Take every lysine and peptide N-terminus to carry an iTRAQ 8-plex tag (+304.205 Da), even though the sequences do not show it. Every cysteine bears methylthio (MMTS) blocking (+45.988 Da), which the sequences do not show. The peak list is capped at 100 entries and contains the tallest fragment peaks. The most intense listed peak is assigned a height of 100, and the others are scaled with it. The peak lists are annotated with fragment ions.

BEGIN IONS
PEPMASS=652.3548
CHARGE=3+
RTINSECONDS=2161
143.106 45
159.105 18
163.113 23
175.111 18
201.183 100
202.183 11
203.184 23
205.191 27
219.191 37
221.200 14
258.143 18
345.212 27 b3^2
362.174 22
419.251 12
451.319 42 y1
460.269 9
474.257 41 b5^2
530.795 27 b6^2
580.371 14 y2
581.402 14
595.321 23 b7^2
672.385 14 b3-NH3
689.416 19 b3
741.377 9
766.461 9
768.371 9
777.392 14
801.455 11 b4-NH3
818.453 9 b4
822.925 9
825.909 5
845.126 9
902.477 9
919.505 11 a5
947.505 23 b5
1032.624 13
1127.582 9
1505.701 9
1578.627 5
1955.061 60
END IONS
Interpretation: RLDEELEDAEK [99%]
Chemical formula: C69[13C]14H139N21[15N]2O30
Monoisotopic mass: 1954.0469 Da
Mass error: -2.2 ppm
Cleavages seen: 7 of 10
Protein match: 26S proteasome non-ATPase regulatory subunit 6 (PSMD6, Q15008)
Residues: 83-93
Measured neutral mass: 1954.043 Da

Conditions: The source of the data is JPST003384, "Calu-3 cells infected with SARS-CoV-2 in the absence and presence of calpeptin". The sample material stems from Homo sapiens. Conditions of this sample: strain: Calu-3; material: cells. Protein cleavage by trypsin. Measurements were performed with TripleTOF 5600 as the instrument.